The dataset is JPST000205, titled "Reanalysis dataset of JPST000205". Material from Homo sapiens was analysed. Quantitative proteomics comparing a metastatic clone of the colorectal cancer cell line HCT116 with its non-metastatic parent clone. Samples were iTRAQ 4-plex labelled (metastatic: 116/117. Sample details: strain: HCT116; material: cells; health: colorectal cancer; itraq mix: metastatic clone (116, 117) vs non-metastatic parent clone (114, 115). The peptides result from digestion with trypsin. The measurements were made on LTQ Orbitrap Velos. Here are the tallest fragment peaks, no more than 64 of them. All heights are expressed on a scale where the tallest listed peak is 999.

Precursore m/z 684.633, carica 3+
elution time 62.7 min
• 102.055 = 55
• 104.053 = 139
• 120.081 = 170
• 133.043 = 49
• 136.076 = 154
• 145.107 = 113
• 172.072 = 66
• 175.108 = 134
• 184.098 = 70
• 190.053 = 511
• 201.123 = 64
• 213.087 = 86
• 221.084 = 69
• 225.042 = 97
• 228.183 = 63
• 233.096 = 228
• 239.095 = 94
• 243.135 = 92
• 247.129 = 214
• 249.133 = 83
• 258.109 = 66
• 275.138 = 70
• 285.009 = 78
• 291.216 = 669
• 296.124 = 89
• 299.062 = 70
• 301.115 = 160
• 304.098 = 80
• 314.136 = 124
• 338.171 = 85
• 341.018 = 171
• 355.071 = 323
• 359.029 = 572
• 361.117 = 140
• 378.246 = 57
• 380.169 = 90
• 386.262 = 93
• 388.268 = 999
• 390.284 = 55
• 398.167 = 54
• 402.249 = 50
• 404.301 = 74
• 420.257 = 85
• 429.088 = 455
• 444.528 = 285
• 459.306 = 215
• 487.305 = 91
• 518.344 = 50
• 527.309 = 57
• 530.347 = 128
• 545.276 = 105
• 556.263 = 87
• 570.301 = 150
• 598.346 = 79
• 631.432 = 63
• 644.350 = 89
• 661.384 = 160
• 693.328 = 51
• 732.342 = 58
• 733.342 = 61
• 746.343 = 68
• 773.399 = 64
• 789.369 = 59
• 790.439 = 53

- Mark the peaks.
  - immonium E, 102.055
- immonium M, 104.053
- immonium C(cam), 133.043
- b1, 190.053
- internal GEA, 258.109
- y1, 291.216
- internal PTD-H2O, 296.124
- internal NGE, 301.115
- b2, 304.098
- internal PTD, 314.136
- b3, 361.117
- y2, 388.268
- y3, 459.306
- y4, 530.347
- internal PTDLE, 556.263
- y5-NH3, 644.350
- y5, 661.384
- y12 2+, 746.343
- y6-NH3, 773.399

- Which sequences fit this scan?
  * [+42.0106]-M[+15.9949]NGEADC[+57.0215]PTDLEMAAPK[+144.1021] [very high, 99%]

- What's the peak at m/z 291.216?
  The peak at m/z 291.216 belongs to y1, i.e. the last residue (K), charge 1+.

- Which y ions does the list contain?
  y1, y2, y3, y4, y5 and y12.